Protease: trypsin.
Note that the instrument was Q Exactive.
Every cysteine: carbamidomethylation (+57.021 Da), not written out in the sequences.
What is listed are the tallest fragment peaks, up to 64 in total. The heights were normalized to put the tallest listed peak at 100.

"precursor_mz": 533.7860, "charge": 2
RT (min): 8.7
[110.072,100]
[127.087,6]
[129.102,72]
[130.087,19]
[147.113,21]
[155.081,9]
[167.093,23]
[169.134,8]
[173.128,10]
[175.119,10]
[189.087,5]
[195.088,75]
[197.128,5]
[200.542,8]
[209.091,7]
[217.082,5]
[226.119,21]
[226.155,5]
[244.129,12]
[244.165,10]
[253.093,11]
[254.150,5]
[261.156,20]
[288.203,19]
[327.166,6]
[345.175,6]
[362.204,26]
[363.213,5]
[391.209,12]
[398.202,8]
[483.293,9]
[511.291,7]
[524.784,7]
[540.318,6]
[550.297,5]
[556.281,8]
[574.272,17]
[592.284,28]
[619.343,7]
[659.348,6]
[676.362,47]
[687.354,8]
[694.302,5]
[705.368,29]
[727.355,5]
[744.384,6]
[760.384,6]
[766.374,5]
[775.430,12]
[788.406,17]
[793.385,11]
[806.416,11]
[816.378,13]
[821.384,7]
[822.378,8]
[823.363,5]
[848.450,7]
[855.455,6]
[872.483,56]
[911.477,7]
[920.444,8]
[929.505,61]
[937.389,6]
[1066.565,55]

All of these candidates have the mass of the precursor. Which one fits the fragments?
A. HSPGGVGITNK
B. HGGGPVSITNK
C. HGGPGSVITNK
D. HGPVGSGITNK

D
Totals of matched b and y ions: 8 for A, 10 for B, 10 for C and 13 for D.

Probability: 99%
Ions assigned: 110.072 (H immonium); 195.088 (b2); 129.102 (y1-H2O); 929.505 (y10); 872.483 (y9); 1066.565 (precursor); 676.362 (y7); 705.368 (b8); 592.284 (b7); 362.204 (y3); 167.093 (a2); 147.113 (y1); 261.156 (y2); 130.087 (y1-NH3); 788.406 (b9-H2O); 574.272 (b7-H2O); 391.209 (b4); 244.129 (y2-NH3); 775.430 (y8); 806.416 (b9); 155.081 (int GP); 398.202 (int PVGSG); 169.134 (int PV-CO); 687.354 (b8-H2O); 511.291 (int PVGSGI); 524.784 (precursor-H2O(2+)); 619.343 (y6); 855.455 (y9-NH3); 127.087 (int GP-CO); 345.175 (y3-NH3); 197.128 (int PV); 254.150 (int GPV); 363.213 (a4)